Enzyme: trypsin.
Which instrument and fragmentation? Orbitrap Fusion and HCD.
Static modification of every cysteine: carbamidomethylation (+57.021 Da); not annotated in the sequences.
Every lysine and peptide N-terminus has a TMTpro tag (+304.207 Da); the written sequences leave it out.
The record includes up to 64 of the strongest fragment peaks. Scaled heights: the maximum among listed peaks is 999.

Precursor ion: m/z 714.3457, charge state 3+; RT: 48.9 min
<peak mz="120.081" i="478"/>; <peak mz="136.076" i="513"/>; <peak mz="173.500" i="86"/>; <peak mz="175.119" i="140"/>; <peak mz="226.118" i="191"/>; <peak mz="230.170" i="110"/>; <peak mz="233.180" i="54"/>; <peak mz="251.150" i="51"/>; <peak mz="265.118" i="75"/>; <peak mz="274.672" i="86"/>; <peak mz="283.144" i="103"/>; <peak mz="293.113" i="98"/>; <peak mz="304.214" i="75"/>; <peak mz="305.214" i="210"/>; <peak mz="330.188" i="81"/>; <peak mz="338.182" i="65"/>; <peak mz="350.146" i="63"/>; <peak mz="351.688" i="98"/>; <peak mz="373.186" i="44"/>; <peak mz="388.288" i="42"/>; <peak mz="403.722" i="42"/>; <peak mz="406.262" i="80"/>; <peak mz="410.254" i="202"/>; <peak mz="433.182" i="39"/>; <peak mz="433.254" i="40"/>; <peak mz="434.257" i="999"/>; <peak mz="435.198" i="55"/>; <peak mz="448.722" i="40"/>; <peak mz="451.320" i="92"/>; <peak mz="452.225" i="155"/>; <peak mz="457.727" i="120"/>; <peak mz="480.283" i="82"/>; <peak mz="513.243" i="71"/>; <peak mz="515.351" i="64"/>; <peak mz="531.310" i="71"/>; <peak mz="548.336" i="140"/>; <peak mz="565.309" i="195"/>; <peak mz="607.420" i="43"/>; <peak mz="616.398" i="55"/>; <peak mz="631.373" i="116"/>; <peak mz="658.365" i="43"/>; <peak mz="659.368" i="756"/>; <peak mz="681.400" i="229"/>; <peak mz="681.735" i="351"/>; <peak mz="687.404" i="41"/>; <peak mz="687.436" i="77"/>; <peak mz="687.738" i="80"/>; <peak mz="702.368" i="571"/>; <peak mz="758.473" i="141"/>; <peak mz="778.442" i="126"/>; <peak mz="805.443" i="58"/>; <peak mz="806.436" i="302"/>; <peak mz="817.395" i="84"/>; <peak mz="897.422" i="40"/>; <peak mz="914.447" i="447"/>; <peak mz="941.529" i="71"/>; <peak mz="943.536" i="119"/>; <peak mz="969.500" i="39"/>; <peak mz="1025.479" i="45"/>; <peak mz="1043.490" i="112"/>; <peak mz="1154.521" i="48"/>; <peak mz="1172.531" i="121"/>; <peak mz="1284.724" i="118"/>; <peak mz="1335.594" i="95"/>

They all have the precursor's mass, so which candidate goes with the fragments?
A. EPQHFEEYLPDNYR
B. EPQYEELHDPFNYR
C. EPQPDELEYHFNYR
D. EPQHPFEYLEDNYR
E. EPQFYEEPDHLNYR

E, that is, EPQFYEEPDHLNYR. Ion matches (b and y): 6 for A, 6 for B, 6 for C, 6 for D and 17 for E.

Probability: 0.99
Assigned peaks:
120.081: immonium F
136.076: immonium Y
175.119: y1
226.118: PQ internal
251.150: HL internal
265.118: YE-CO internal
293.113: YE internal
305.214: cleaved tag
338.182: y2
350.146: PDH internal
351.688: y5^2
373.186: PQF internal
406.262: a1
434.257: b1
435.198: y3-NH3
448.722: y7-H2O^2
452.225: y3
457.727: y7^2
513.243: y8-H2O^2
531.310: b2
565.309: y4
631.373: a3
659.368: b3
702.368: y5
778.442: a4
806.436: b4
817.395: y6
897.422: y7-NH3
914.447: y7
969.500: b5
1025.479: y8-H2O
1043.490: y8
1154.521: y9-H2O
1172.531: y9
1335.594: y10